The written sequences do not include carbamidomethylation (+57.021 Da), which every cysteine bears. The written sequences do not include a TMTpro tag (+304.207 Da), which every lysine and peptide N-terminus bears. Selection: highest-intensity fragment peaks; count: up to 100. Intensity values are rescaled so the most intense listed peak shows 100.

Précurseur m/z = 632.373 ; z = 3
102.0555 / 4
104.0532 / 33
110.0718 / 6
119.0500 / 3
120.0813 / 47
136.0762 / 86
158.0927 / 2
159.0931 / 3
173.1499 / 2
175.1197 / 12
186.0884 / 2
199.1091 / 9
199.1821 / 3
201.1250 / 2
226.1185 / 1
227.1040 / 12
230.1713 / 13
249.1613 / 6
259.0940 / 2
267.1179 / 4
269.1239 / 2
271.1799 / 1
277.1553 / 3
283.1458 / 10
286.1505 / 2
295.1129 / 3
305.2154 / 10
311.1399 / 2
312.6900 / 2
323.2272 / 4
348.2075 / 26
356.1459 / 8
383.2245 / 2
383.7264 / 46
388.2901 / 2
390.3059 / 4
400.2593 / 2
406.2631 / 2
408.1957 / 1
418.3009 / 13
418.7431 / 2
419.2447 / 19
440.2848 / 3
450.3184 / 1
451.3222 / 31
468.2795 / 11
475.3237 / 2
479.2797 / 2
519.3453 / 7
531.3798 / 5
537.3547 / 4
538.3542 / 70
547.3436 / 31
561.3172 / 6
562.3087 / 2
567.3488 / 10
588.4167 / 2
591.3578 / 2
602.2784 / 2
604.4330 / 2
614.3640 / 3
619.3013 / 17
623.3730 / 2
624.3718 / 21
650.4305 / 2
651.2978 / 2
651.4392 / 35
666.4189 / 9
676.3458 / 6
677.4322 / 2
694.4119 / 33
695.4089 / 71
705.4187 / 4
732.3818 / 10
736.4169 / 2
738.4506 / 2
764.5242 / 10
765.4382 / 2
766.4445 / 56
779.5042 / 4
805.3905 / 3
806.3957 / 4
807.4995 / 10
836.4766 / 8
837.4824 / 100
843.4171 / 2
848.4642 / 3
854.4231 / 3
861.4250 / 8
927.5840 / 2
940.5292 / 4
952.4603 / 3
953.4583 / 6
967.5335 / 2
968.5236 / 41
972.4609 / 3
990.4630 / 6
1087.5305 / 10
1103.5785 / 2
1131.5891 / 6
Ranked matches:
#1 YVGAAAMYLISK (prob. 0.99)
Mods: only the fixed ones | Molecular formula: C76[13C]14H145N15[15N]4O22S | Share of listed intensity explained: 55% | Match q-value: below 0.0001 | Protein: Prostaglandin E synthase 2 (Ptges2, Q8BWM0) | Organism: Mus musculus | Measured neutral mass: 1894.097 Da | Residues whose order the peaks leave open: none
Ions assigned:
imm. M 104.0532
imm. Y 136.0762
internal IS 201.1250
internal YL-CO 249.1613
internal MY-CO 267.1179
internal YL 277.1553
internal MY 295.1129
tag ion 305.2154
internal MYL 408.1957
a1+ 440.2848
y1+ 451.3222
b1+ 468.2795
y2+ 538.3542
b2+ 567.3488
b3+ 624.3718
y3+ 651.4392
b4+ 695.4089
y11-H2O++ 705.4187
a5+ 738.4506
y4+ 764.5242
b5+ 766.4445
b6+ 837.4824
y5+ 927.5840
a7+ 940.5292
b7+ 968.5236
b8+ 1131.5891

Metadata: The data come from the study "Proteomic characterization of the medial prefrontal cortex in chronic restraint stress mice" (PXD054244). Sample organism: Mus musculus. Conditions of this sample: material: medial prefrontal cortex. Proteolytic enzyme: trypsin. Instrument used: Orbitrap Fusion Lumos.